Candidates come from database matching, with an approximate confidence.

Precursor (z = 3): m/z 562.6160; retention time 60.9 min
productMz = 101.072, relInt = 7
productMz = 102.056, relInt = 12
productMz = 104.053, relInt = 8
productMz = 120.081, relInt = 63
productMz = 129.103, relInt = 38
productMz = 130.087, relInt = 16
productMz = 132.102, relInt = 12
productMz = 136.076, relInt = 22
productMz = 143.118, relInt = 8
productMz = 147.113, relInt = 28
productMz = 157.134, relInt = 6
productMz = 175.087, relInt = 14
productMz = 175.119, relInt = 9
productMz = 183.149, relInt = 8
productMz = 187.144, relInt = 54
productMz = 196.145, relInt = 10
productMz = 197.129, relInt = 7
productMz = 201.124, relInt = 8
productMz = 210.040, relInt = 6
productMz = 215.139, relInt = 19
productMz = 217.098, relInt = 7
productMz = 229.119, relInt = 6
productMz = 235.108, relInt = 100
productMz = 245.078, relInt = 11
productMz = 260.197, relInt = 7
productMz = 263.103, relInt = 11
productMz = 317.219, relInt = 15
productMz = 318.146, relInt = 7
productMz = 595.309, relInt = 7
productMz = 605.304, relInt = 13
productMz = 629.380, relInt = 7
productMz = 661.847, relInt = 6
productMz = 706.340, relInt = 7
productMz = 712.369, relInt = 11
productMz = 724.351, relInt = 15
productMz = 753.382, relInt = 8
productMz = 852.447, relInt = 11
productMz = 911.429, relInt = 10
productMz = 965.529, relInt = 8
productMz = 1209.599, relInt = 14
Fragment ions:
102.056 → imm E
120.081 → imm F
129.103 → y1-H2O
130.087 → y1-NH3
136.076 → imm Y
147.113 → y1
187.144 → int. TI-CO
197.129 → int. TI-H2O
201.124 → int. ID-CO
215.139 → int. TI
229.119 → int. ID
235.108 → a2
245.078 → int. DE
260.197 → y2
263.103 → b2
317.219 → y3
595.309 → y5
605.304 → y10++
661.847 → y11++
706.340 → y6-H2O
712.369 → y12++
724.351 → y6
852.447 → y7
965.529 → y8
1209.599 → y10
Rank 1: DFTIDELKEYDGIK (99%)
Modified residues: none | Elemental formula: C76H116N16O27 | Calculated monoisotopic mass: 1684.8196 Da | Bonds covered: 10 of 13 | Order not shown by the fragments: D1-F2, D5-E6, Y10-D11

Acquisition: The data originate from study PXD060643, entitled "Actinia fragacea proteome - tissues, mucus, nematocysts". Species of origin: Actinia fragacea. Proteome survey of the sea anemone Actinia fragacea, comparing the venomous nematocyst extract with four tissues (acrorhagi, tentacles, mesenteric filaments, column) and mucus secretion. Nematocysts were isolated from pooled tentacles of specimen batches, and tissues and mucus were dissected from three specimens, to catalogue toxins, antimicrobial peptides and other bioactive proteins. Sample details: extract: SDT buffer protein extract, trypsin digest. Protease: trypsin. Setup: Q Exactive HF, HCD.